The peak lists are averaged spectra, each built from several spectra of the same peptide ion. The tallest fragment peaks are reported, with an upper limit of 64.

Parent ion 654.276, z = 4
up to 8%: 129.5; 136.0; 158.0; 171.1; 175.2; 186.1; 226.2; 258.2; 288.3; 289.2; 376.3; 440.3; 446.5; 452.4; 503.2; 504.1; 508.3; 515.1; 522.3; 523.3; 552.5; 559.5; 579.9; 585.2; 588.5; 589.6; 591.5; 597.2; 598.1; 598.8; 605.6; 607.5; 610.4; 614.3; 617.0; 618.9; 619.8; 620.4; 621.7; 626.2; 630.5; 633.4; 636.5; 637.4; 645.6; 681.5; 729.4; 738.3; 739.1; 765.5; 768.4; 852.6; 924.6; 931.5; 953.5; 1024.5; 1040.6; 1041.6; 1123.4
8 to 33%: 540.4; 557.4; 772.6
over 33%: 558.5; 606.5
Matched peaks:
522.3: y4
617.0: b12++
1040.6: y9
765.5: y6
681.5: b13++
186.1: b2
953.5: y8
852.6: y7
633.4: y5-NH3
1041.6: y9 iso1
523.3: y4 iso1
768.4: b8
Best match: KGGHESDGYGDEENVSTSDQPYDK
How sure: 90%
PTMs: none
Molecular formula: C107H156N30O47
Theoretical neutral mass: 2613.0739 Da
Intensity explained: 10%
Bonds covered: 9 of 23

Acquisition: Taxon: Zea mays. Fragmentation by HCD. Fragment masses are of low resolution, good to about 0.5 m/z.